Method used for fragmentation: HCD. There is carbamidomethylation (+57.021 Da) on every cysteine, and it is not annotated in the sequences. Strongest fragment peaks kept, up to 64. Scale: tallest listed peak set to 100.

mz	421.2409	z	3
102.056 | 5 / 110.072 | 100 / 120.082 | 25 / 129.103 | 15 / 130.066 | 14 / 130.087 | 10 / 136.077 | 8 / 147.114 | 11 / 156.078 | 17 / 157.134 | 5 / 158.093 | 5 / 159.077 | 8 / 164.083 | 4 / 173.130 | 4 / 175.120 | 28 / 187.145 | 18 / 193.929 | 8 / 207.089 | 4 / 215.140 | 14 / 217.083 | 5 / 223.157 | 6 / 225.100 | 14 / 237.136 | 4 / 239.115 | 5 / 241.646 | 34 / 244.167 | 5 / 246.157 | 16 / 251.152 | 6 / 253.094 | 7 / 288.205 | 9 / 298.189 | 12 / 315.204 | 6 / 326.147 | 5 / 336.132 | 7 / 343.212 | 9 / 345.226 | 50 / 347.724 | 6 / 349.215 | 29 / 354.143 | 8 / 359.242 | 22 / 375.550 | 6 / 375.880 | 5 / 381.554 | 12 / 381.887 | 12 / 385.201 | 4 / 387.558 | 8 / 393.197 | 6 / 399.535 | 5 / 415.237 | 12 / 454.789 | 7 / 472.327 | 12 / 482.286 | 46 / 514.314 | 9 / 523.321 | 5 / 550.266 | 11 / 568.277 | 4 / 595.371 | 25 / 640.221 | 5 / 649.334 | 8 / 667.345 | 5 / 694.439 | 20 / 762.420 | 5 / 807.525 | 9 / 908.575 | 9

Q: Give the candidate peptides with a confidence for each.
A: TN(deam)HTLVLHVAR
Conf.: very high
Not ruled out: n/a

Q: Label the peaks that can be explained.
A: Imm-H at 110.072; y1-NH3 at 158.093; y1 at 175.120; int TL-CO at 187.145; int TL at 215.140; b2 at 217.083; int LH-CO at 223.157; int N(deam)H-CO at 225.100; int HV at 237.136; int HT at 239.115; y4++ at 241.646; y2 at 246.157; int LH at 251.152; int N(deam)H at 253.094; y5++ at 298.189; a3 at 326.147; b3-H2O at 336.132; y3 at 345.226; y6++ at 347.724; y9+++ at 349.215; b3 at 354.143; y10+++ at 387.558; precursor-H2O+++ at 415.237; y8++ at 454.789; y4 at 482.286; y9-H2O++ at 514.314; y9++ at 523.321; b5-H2O at 550.266; b5 at 568.277; y5 at 595.371; b6-H2O at 649.334; b6 at 667.345; y6 at 694.439; b7-H2O at 762.420; y7 at 807.525; y8 at 908.575